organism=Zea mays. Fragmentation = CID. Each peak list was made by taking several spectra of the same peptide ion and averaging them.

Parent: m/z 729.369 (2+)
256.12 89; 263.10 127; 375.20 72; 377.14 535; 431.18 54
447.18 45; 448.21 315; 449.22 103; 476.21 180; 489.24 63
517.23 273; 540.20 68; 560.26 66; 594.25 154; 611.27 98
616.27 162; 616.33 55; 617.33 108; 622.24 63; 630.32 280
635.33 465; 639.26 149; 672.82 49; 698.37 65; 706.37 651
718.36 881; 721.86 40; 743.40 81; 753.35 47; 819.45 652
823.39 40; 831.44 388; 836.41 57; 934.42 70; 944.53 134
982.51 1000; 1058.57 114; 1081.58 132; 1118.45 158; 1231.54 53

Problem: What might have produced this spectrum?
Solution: FDNVYIAPEVYK (very strong, 99%)

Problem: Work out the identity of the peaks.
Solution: b_2 (263.10), b_3 (377.14), a_4 (448.21), b_4 (476.21), a_5 (611.27), y_5-H2O (617.33), b_5-NH3 (622.24), y_5 (635.33), b_5 (639.26), y_6 (706.37), y_7 (819.45), b_7 (823.39), y_8 (982.51), y_9 (1081.58)

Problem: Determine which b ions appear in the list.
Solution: b2, b3, b4, b5 and b7.

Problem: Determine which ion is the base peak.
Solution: That peak, m/z 982.51, is y_8: the last 8 residues (YIAPEVYK), charge 1+.

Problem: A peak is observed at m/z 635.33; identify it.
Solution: That peak, m/z 635.33, is y_5: the last 5 residues (PEVYK), charge 1+.

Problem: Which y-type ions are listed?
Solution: y5, y6, y7, y8 and y9.